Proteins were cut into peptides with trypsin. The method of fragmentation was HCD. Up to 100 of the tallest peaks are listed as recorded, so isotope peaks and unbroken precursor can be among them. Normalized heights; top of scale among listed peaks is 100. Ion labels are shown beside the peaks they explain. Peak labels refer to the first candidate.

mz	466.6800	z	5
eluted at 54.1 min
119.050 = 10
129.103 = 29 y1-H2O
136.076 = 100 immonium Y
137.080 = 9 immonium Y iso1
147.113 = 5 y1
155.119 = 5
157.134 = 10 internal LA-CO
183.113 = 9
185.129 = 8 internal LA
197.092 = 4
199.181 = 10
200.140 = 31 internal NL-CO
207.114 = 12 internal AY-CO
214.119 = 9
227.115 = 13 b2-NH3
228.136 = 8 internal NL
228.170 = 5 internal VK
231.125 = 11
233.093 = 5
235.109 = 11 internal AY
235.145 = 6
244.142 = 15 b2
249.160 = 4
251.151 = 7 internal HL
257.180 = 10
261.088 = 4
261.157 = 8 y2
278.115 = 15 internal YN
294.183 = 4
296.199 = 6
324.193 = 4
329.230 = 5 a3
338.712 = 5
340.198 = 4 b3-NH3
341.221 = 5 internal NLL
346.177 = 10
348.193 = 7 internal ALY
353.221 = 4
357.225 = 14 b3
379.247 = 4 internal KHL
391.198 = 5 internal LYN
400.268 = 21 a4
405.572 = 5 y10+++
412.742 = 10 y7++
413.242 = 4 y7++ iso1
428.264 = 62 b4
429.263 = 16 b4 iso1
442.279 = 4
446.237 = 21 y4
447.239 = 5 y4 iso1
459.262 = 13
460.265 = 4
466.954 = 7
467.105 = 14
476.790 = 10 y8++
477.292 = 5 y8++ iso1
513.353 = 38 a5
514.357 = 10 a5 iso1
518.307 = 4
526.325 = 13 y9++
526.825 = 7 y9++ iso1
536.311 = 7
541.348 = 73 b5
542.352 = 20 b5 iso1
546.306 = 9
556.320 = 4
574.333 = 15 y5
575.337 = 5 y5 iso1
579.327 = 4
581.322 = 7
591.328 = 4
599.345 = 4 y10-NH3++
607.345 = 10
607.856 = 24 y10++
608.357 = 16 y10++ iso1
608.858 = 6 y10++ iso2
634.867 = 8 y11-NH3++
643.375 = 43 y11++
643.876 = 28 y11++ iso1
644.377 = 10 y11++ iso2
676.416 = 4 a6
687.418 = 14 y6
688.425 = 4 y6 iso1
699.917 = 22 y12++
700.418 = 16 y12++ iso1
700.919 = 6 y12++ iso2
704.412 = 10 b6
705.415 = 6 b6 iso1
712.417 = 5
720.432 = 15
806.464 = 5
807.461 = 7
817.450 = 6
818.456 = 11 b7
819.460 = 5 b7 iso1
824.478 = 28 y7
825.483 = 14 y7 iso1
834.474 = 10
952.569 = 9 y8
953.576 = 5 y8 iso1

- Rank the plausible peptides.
  * SRLALYNLLAYVKHLKGQNK (0.90)

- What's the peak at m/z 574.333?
  The identity of the m/z 574.333 peak is y5: the last 5 residues (KGQNK), charge 1+.

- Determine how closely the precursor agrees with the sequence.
  Computed m/z 466.6759, giving +8.8 ppm error.

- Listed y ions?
  y1, y2, y4, y5, y6, y7, y8, y9, y10, y11 and y12.